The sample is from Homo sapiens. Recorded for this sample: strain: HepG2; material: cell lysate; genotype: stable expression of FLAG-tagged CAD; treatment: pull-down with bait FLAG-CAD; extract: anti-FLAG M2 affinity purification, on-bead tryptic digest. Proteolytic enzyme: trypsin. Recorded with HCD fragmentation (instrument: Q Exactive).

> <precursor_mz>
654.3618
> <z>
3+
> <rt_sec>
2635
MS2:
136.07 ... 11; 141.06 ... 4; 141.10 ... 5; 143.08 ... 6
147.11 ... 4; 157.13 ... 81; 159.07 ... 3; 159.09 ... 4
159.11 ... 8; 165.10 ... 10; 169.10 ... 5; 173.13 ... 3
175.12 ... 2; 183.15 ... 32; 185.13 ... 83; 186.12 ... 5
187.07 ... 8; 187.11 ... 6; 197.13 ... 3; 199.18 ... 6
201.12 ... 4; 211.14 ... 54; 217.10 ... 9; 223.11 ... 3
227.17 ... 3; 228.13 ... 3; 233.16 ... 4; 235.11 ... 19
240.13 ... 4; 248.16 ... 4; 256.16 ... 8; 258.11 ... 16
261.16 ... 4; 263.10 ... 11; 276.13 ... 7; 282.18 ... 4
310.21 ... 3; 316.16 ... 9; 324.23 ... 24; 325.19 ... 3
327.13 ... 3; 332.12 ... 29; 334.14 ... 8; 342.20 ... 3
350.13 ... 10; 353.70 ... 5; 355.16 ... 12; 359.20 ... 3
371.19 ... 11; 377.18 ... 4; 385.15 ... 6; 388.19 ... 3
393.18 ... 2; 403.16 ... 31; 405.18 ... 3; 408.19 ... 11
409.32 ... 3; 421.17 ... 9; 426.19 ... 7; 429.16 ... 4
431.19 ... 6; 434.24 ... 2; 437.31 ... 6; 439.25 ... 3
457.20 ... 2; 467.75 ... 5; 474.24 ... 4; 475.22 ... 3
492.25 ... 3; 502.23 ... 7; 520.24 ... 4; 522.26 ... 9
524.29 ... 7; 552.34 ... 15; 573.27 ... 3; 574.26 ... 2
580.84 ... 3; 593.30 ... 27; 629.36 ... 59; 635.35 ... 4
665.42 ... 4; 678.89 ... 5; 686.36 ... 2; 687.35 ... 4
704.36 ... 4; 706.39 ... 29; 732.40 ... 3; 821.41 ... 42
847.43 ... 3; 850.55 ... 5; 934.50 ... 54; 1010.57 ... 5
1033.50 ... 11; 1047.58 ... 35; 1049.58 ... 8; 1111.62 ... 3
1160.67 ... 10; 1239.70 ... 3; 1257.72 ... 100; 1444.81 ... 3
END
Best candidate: LAADFSVPLIIDIK[+57.0215]C[+57.0215]TK, 90%
Modifications: carbamidomethylation on K14 and carbamidomethylation on C15
Molecular formula: C89H149N21O26S
Monoisotopic mass: 1960.0703 Da
Mass error: -3.4 ppm
Matched intensity: 77%
Bonds covered: 14 of 16
Protein's organism: Homo sapiens
Observed mass: 1960.064 Da
Order not shown by the fragments: L1-A2, F5-S6
Labelled peaks:
143.08	internal AA
147.11	y1
157.13	a2
159.07	internal AD-CO
159.11	internal SV-CO
169.10	internal SV-H2O
183.15	internal PL-CO
185.13	b2
187.07	internal AD
187.11	internal SV
197.13	internal VP
199.18	internal LI-CO
211.14	internal PL
217.10	internal FS-H2O
227.17	internal LI
235.11	internal FS
248.16	y2
256.16	b3
258.11	internal AAD
263.10	internal DF
310.21	internal VPL
324.23	internal PLI
332.12	internal DFS-H2O
334.14	internal ADF
342.20	internal IID
350.13	internal DFS
353.70	y5^2
371.19	b4
405.18	internal AADF
408.19	y3
421.17	internal ADFS
437.31	internal PLII
467.75	y7^2
524.29	y8^2
552.34	internal PLIID
574.26	internal DIK[+57.0215]C[+57.0215]
580.84	y9^2
593.30	y4
629.36	y10^2
665.42	internal PLIIDI
678.89	y11^2
704.36	b7
706.39	y5
821.41	y6
934.50	y7
1047.58	y8
1160.67	y9
1239.70	y10-H2O
1257.72	y10